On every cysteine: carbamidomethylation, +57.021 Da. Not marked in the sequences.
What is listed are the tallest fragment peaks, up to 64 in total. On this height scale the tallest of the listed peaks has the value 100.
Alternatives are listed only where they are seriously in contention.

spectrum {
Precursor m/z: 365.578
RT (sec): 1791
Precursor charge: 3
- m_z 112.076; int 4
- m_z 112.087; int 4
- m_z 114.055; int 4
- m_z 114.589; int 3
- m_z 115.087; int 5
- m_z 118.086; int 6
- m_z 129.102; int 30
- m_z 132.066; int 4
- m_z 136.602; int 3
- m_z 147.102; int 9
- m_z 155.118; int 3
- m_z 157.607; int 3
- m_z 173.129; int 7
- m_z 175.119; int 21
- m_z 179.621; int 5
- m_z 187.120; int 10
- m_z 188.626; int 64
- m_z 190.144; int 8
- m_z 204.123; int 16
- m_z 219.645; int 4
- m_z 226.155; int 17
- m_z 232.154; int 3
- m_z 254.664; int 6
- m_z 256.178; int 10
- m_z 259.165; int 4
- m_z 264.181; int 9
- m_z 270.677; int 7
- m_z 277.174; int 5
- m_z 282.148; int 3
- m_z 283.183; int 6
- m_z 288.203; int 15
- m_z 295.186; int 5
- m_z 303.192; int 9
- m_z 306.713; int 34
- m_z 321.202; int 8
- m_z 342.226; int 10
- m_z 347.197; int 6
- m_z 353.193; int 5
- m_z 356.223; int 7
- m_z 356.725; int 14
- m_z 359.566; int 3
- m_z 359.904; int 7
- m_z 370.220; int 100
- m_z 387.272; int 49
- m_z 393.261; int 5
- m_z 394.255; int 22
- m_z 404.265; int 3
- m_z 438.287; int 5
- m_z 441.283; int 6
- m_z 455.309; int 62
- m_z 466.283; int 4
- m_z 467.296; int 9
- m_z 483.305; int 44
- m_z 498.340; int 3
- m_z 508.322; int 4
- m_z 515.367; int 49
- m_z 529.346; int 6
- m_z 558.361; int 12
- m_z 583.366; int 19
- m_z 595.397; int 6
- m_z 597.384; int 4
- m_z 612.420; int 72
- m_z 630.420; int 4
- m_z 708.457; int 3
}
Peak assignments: 112.087 = imm R-NH3, 175.119 = y1, 226.155 = PK internal, 256.178 = b2, 288.203 = y2, 306.713 = y5++, 342.226 = a3, 353.193 = b3-NH3, 359.904 = prec-NH3+++, 370.220 = b3, 387.272 = y3, 404.265 = b7++, 455.309 = a4, 466.283 = b4-NH3, 483.305 = b4, 498.340 = y4-NH3, 515.367 = y4, 595.397 = y5-NH3, 612.420 = y5, 708.457 = b6
Match: RVNIPKVLR
Assignment confidence: high
Formula: C49H91N17O11 | Calculated monoisotopic mass: 1093.7084 Da | Cleavages seen: 7 of 8 | Observed mass: 1093.712 Da

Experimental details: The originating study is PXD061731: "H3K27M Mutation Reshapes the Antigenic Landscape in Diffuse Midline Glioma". The analysed material came from Homo sapiens. Experimental condition: strain: BT245; material: cells; genotype: H3K27M knockout (mutant H3F3A allele disrupted); health: diffuse midline glioma, H3K27-altered; treatment: untreated; medium: tumour stem medium; extract: HLA class I immunoprecipitation (W6/32). The experiment did not involve protease digestion of the sample. The instrument was Orbitrap Exploris 480, and the fragmentation method was HCD.